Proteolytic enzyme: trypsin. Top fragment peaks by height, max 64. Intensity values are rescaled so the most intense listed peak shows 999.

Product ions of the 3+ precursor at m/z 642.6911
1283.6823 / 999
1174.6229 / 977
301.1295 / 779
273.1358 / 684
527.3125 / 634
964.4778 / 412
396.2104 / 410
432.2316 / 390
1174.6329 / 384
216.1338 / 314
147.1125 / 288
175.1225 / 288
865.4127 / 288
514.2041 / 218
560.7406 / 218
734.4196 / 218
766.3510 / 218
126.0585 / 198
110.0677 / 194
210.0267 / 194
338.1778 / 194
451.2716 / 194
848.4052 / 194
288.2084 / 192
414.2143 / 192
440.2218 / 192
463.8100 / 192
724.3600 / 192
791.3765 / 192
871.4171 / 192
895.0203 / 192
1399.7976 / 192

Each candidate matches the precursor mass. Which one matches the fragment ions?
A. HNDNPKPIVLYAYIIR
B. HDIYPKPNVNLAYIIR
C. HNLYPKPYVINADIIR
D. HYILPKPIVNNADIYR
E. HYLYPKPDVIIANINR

D.

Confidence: very strong
Explained peaks: 338.1778 [y2 +YR] | 451.2716 [y3 +I] | 865.4127 [y7] | 964.4778 [y8 +V] | 1174.6229 [y10 +PI] | 895.0203 [y15^2+] | 301.1295 [b2 +HY] | 414.2143 [b3 +I] | 848.4052 [y7-NH3] | 396.2104 [b3-H2O] | 273.1358 [a2]